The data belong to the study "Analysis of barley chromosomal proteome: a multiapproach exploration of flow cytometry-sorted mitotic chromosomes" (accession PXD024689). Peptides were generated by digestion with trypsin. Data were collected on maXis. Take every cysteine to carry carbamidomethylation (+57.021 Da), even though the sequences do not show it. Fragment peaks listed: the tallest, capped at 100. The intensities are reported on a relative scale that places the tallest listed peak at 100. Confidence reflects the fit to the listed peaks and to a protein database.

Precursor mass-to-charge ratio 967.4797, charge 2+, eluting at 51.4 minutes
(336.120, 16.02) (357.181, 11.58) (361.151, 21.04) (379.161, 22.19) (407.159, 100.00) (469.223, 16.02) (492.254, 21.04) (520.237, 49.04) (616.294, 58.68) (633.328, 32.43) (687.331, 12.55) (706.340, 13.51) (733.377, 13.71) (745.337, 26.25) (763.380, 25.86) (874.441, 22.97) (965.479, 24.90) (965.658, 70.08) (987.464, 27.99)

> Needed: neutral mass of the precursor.
By the relation M = (m/z − 1.00728) × 2, M is 1932.945 Da.

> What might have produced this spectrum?
ADGYILEGKELEFYMR
ID confidence: secure
Other candidates: n/a

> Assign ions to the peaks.
mz,ion
469.223,y3+
616.294,y4+
745.337,y5+
987.464,y7+
874.441,y14++
407.159,b4+
520.237,b5+
633.328,b6+
733.377,b13++
379.161,a4+
336.120,internal DGY

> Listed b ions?
b4, b5, b6 and b13.

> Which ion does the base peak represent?
m/z 407.159, ion b4+, the first 4 residues (ADGY), charge 1+.